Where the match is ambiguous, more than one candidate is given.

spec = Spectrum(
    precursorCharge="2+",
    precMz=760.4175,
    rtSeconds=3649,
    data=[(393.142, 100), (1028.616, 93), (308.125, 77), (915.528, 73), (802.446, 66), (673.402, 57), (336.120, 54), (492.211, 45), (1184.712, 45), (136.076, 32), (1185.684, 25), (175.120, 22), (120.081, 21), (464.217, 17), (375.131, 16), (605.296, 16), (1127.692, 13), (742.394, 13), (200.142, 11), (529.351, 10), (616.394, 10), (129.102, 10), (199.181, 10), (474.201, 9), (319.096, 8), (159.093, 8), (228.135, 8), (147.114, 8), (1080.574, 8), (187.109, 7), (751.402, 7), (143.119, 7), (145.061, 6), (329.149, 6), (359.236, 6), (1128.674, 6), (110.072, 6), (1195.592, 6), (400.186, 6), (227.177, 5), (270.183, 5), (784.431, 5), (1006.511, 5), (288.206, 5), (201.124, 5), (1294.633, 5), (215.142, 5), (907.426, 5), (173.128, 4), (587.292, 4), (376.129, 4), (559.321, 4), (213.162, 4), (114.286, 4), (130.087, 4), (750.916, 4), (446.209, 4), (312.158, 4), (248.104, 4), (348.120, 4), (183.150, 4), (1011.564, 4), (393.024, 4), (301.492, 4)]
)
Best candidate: [Carbamidomethyl]-DYGVLLEGSGLALR
Certainty: 0.40
Next best: D[Carbamidomethyl]YGVLLEGSGLALR (0.20); other (0.40)
Precursor neutral mass: 1518.820 Da
Assignments, assuming the first: 136.076 = immonium Y; 145.061 = a1; 175.120 = y1; 199.181 = internal LL-CO; 213.162 = internal VL; 227.177 = internal LL; 270.183 = internal GVL; 288.206 = y2; 308.125 = a2; 336.120 = b2; 375.131 = b3-H2O; 393.142 = b3; 464.217 = a4; 474.201 = b4-H2O; 492.211 = b4; 529.351 = y5; 605.296 = b5; 673.402 = y7; 751.402 = parent-H2O^2; 784.431 = y8-H2O; 802.446 = y8; 915.528 = y9; 1028.616 = y10; 1127.692 = y11; 1184.712 = y12

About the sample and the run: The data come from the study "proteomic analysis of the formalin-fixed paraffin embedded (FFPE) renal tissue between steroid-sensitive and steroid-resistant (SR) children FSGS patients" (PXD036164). The sample under study is from Homo sapiens. Conditions of this sample: material: kidney biopsy, formalin-fixed paraffin-embedded; clinical group: focal segmental glomerulosclerosis (children). Proteins were cut into peptides with trypsin. Measured on Q Exactive HF (HCD).